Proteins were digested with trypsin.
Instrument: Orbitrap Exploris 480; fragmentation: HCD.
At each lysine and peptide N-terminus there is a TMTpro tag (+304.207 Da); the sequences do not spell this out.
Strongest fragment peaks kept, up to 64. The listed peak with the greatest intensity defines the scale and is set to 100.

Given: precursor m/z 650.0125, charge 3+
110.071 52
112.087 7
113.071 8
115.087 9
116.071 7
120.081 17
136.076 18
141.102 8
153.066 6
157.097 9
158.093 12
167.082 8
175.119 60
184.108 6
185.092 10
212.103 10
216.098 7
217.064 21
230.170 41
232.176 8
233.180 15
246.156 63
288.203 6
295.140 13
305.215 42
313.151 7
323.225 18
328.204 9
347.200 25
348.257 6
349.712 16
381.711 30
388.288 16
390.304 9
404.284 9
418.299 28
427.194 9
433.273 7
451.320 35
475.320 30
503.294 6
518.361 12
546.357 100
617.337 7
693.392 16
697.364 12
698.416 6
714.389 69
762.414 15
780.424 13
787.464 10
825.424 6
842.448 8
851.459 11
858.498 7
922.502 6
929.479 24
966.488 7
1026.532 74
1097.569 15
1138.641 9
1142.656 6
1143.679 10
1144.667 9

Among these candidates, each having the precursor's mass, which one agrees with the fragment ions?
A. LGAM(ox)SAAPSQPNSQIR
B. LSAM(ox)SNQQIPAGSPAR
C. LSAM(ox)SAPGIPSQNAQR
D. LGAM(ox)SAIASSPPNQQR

Answer: A
Matching the b and y ions to the spectrum gives 16 for A, 3 for B, 2 for C and 8 for D.

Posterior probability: 99%
Peak labels: imm. R-NH3 (112.09), int(PS-CO) (157.10), y1-NH3 (158.09), int(PS-H2O) (167.08), y1 (175.12), int(PN-CO) (184.11), int(PS) (185.09), int(PN) (212.10), int(SQ) (216.10), y2 (288.20), int(PSQ-H2O) (295.14), intact tag (305.22), int(PSQ) (313.15), a1 (390.30), b1 (418.30), int(SQPN) (427.19), b2 (475.32), y4 (503.29), a3 (518.36), b3 (546.36), y5 (617.34), b4 (693.39), y6-NH3 (697.36), y6 (714.39), b5-H2O (762.41), b5 (780.42), b6-CH4SO (787.46), y7-NH3 (825.42), y7 (842.45), b6 (851.46), b7-CH4SO (858.50), b7 (922.50), y8 (929.48), y9 (1026.53), y10 (1097.57)